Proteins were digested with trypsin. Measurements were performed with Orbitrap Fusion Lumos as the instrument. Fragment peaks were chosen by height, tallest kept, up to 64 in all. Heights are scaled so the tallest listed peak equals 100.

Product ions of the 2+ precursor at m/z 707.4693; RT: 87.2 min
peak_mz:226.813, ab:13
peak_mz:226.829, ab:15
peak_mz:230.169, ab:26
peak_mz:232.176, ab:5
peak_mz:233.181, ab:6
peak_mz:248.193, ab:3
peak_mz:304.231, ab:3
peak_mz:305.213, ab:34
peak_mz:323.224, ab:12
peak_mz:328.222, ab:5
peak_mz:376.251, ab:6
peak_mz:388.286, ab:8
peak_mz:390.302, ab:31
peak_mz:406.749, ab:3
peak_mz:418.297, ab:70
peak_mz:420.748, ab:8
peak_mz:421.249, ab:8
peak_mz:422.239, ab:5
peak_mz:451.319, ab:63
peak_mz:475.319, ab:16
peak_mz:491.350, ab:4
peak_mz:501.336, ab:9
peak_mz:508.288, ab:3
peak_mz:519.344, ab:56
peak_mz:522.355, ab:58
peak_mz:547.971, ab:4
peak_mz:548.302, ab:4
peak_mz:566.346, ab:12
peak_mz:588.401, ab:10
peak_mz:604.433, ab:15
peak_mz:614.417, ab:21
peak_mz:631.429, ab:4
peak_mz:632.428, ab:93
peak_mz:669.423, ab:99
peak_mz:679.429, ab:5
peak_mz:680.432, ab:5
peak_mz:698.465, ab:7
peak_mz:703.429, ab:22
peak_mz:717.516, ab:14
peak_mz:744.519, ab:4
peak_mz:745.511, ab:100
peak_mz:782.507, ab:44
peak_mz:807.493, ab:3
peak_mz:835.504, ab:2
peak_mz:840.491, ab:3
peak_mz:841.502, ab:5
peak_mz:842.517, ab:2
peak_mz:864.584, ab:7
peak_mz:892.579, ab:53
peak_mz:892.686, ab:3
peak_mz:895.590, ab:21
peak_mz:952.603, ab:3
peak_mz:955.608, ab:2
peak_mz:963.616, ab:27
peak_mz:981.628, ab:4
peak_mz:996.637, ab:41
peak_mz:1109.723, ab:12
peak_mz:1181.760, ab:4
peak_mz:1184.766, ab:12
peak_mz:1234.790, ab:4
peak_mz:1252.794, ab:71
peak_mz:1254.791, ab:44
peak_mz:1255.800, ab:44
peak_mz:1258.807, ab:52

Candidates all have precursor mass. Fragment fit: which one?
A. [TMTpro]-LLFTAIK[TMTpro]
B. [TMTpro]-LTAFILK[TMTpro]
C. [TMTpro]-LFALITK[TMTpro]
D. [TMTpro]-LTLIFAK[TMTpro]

[TMTpro]-LTLIFAK[TMTpro], labeled D. How many b and y ions does each candidate match? 4 for A, 6 for B, 4 for C and 12 for D.

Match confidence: almost certain
What each peak is:
305.213  cleaved tag
328.222  int(TLI)
390.302  a1+
418.297  b1+
451.319  y1+
491.350  a2+
501.336  b2-H2O+
519.344  b2+
522.355  y2+
604.433  a3+
614.417  b3-H2O+
632.428  b3+
669.423  y3+
698.465  parent-H2O++
717.516  a4+
745.511  b4+
782.507  y4+
864.584  a5+
892.579  b5+
895.590  y5+
963.616  b6+
996.637  y6+